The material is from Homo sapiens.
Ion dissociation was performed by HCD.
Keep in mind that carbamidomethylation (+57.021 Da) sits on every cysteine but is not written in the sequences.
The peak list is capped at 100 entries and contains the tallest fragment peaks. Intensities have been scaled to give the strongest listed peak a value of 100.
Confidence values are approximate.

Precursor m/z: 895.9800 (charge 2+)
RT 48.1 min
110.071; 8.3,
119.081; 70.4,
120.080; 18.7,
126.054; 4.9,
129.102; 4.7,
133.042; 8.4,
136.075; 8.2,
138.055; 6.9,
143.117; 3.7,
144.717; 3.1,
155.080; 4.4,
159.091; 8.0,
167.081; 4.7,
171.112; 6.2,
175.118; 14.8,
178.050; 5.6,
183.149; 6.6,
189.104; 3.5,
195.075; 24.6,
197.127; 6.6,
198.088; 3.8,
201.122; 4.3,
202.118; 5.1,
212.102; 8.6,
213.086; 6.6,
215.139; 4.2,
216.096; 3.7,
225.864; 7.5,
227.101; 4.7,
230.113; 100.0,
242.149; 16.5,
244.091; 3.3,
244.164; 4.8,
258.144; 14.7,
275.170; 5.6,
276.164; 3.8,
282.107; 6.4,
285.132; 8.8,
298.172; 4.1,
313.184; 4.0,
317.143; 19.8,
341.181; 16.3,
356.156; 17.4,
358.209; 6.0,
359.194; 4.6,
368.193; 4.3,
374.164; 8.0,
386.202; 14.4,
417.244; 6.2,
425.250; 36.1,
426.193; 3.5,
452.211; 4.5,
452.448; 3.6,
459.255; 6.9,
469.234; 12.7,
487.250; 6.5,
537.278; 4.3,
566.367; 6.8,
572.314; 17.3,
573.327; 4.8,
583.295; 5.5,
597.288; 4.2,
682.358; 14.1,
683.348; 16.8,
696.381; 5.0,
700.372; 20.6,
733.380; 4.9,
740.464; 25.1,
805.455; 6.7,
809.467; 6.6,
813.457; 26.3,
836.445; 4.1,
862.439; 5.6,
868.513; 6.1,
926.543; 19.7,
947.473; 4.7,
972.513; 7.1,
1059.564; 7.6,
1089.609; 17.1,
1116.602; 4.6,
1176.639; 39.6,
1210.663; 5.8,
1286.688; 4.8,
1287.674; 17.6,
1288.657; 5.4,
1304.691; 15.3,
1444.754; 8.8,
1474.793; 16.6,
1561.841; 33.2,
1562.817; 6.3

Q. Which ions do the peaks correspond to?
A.
y4	425.250
y5 +F	572.314
y6 +Q	700.372
y7 +L	813.457
y8 +L	926.543
y9 +Y	1089.609
y10 +S	1176.639
y11 +Q	1304.691
y13 +GL	1474.793
y14 +S	1561.841
b2 +TQ	230.113
b3 +S	317.143
b4 +G	374.164
b5 +L	487.250
y6-NH3	683.348
y11-H2O	1286.688
y11-NH3	1287.674
y15-H2O 2+	836.445
b2-H2O	212.102
b2-NH3	213.086
b4-H2O	356.156
b5-H2O	469.234
b6-H2O	597.288
a2	202.118
a5	459.255
internal-GL-CO	143.117
internal-GL	171.112
internal-QS-H2O	198.088
internal-QS	216.096
internal-LQ	242.149
internal-SGL	258.144
internal-FH	285.132
internal-QSGL	386.202
H immonium	110.071
F immonium	120.080
Y immonium	136.075

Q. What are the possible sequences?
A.
1. TQSGLQSYLLQFHGLV (0.99)

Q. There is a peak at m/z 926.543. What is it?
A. That's y8 at m/z 926.543, in other words the last 8 residues (LLQFHGLV), charge 1+.

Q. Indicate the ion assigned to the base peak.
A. The signal at m/z 230.113 corresponds to b2, namely the first 2 residues (TQ), charge 1+.

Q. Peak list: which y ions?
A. y4, y5, y6, y7, y8, y9, y10, y11, y13 and y14.

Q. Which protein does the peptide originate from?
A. Endothelial protein C receptor (PROCR, Q9UNN8), residues 82 to 97.